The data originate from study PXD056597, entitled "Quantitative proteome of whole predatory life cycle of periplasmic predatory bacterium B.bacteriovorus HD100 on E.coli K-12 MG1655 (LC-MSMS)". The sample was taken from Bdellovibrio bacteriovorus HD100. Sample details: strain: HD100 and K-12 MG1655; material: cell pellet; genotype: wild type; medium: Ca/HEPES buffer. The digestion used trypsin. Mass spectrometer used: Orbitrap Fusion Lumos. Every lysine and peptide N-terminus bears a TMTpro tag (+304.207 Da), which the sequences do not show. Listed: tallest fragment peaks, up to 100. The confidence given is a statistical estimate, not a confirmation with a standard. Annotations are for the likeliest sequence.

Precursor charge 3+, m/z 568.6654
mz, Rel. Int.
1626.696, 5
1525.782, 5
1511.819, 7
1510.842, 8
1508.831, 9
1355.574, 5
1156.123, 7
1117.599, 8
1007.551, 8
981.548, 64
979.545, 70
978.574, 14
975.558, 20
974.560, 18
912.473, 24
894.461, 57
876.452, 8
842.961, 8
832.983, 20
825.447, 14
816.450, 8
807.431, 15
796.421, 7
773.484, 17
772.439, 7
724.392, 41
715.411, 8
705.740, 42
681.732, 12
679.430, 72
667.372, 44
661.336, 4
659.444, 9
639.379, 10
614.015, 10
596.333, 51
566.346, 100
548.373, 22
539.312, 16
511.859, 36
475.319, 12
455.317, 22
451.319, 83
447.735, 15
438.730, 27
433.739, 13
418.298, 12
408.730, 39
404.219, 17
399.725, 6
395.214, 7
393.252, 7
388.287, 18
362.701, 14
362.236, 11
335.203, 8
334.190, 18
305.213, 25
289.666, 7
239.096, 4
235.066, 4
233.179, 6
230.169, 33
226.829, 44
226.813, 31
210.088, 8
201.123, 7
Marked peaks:
* 566.346 = y2
* 451.319 = y1
* 679.430 = y3
* 894.461 = b7-H2O
* 596.333 = b3
* 667.372 = b4
* 724.392 = b5
* 305.213 = whole tag
* 912.473 = b7
* 539.312 = b2
* 807.431 = b6-H2O
* 825.447 = b6
* 639.379 = a4
* 1007.551 = b8-H2O
Match: FSGAGTSILDK (prob. 0.99)
Molecular formula: C64[13C]14H128N14[15N]4O23
Bonds covered: 9 of 10
From protein: Transcription-repair-coupling factor (mfd, Q6MGN1)
Organism: Bdellovibrio bacteriovorus